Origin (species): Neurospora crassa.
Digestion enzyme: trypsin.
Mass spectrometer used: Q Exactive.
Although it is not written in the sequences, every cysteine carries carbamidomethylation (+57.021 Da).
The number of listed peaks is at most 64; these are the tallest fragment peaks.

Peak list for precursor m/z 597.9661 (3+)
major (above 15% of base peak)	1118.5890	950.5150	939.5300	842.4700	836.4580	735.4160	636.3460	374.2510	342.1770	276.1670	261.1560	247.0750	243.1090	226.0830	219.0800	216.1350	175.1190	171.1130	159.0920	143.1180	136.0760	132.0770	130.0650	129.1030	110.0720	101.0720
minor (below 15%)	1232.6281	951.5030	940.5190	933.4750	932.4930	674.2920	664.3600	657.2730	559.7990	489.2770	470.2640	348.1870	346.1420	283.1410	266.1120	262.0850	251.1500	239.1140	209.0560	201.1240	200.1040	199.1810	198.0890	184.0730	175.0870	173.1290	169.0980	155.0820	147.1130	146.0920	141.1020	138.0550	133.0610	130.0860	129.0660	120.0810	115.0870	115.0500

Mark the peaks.
175.1190	y1
374.2510	y3
489.2770	y4
636.3460	y5
735.4160	y6
836.4580	y7
1118.5890	y10
559.7990	y10++
1232.6281	y11
243.1090	b2
342.1770	b3
674.2920	b6
932.4930	y8-H2O
933.4750	y8-NH3
226.0830	b2-NH3
283.1410	int NPA
101.0720	imm. Q
120.0810	imm. F

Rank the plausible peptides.
#1 NQVAM(ox)NPANTVFDAKR, probability 0.99